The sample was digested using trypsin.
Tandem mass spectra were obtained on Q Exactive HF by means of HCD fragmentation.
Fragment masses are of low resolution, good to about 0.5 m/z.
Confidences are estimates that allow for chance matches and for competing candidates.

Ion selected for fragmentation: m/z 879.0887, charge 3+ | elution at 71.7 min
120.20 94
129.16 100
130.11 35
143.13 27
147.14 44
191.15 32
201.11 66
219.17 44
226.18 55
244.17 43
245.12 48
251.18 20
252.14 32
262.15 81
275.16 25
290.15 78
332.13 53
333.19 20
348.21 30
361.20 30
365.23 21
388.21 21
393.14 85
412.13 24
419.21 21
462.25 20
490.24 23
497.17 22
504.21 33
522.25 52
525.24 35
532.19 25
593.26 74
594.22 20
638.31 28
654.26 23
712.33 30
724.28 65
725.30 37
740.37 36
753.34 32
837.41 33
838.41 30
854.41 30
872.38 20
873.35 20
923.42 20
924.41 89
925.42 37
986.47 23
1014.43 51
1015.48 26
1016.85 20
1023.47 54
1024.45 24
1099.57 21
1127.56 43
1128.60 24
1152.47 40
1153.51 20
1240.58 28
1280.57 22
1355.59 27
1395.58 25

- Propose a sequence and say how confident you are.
  AAFAELHNC[+57.0215]IIDKEVSLMAEMDK
Probability correct: 99%
Also possible: none found

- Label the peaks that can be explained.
  147.14 = y1+, 262.15 = y2+, 393.14 = y3+, 522.25 = y4+, 593.26 = y5+, 724.28 = y6+, 837.41 = y7+, 419.21 = y7++, 924.41 = y8+, 1023.47 = y9+, 1152.47 = y10+, 1280.57 = y11+, 1395.58 = y12+, 1016.85 = y17++, 143.13 = b2+, 290.15 = b3+, 361.20 = b4+, 490.24 = b5+, 740.37 = b7+, 854.41 = b8+, 1014.43 = b9+, 1127.56 = b10+, 1240.58 = b11+, 1355.59 = b12+, 638.31 = b17+++, 129.16 = y1-H2O+, 462.25 = a5+, 986.47 = a9+, 1099.57 = a10+, 873.35 = parent-H2O+++, 120.20 = F immonium, 594.22 = y5+ 13C, 725.30 = y6+ 13C, 925.42 = y8+ 13C, 1015.48 = b9+ 13C, 1024.45 = y9+ 13C, 1128.60 = b10+ 13C, 1153.51 = y10+ 13C

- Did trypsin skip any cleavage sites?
  Total missed: 1 (after K13).

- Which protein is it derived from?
  SPATS2-like protein (SPATS2L, Q9NUQ6), residues 255 to 277.

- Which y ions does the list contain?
  y1, y2, y3, y4, y5, y6, y7, y8, y9, y10, y11, y12 and y17.

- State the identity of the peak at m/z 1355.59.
  The signal at m/z 1355.59 is annotated b12+: the first 12 residues (AAFAELHNCIID), charge 1+.